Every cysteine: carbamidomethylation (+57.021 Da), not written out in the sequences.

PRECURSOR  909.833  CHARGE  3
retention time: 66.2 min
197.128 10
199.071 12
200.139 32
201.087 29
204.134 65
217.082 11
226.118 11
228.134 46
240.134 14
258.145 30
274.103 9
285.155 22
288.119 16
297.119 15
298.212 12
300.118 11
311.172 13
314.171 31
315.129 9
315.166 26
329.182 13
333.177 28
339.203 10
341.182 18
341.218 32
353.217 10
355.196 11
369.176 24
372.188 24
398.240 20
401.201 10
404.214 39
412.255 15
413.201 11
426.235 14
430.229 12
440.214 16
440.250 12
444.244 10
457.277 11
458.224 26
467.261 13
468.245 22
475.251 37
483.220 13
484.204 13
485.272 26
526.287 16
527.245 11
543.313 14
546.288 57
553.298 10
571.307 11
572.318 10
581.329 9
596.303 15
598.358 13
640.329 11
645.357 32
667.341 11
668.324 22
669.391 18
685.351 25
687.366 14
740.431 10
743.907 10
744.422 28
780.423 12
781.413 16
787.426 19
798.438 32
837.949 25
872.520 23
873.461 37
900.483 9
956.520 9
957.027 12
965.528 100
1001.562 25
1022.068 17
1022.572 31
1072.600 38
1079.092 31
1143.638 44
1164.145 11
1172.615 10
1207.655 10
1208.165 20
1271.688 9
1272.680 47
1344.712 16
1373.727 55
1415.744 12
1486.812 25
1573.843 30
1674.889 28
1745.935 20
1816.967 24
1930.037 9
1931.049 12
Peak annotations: 199.071 [int. ES-H2O]; 200.139 [int. LN-CO]; 201.087 [int. AE]; 204.134 [y2]; 217.082 [int. ES]; 228.134 [int. LN]; 240.134 [int. EK-H2O]; 258.145 [int. EK]; 274.103 [int. ESG]; 285.155 [int. GLN]; 288.119 [int. AES]; 298.212 [int. IIA]; 311.172 [int. AEK-H2O]; 314.171 [b3]; 315.166 [y3-H2O]; 329.182 [int. AEK]; 333.177 [y3]; 341.218 [int. LNI]; 372.188 [int. SGLN]; 398.240 [int. GLNI]; 401.201 [b4]; 404.214 [y4]; 412.255 [int. NIIA]; 430.229 [a5]; 440.214 [b5-H2O]; 458.224 [b5]; 475.251 [y5]; 543.313 [a6]; 546.288 [y6]; 553.298 [b6-H2O]; 571.307 [b6]; 572.318 [y12++]; 645.357 [y7]; 667.341 [b7-H2O]; 668.324 [b7-NH3]; 685.351 [b7]; 687.366 [y14++]; 743.907 [y15++]; 744.422 [y8]; 780.423 [b8-H2O]; 781.413 [b8-NH3]; 787.426 [y16++]; 798.438 [b8]; 837.949 [y17++]; 872.520 [y9]; 873.461 [y18++]; 956.520 [y20-H2O++]; 957.027 [y20-H2O++ 13C]; 965.528 [y20++]; 1001.562 [y10]; 1022.068 [y21++]; 1022.572 [y21++ 13C]; 1072.600 [y11]; 1079.092 [y22++]; 1143.638 [y12]; 1164.145 [y24++]; 1207.655 [y25++]; 1208.165 [y25++ 13C]; 1272.680 [y13]; 1373.727 [y14]; 1486.812 [y15]; 1573.843 [y16]; 1674.889 [y17]; 1745.935 [y18]; 1816.967 [y19]; 1930.037 [y20]; 1931.049 [y20 13C]
Peptide call: LAESGLNIIAATSLTEAAEKVVAAAEGK, 0.99
PTMs: none
Monoisotopic mass: 2726.4702 Da
Intensity explained: 79%
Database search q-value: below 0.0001
Source protein: Succinate--CoA ligase [ADP-forming] subunit beta (sucC, B6EHV6)
Residues: 361-388
Species: Aliivibrio salmonicida
Residues whose order the peaks leave open: L1-E3, G27-K28

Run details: Organism of origin: Aliivibrio salmonicida LFI1238. Proteolysis was carried out with trypsin. Acquired on Q Exactive with HCD.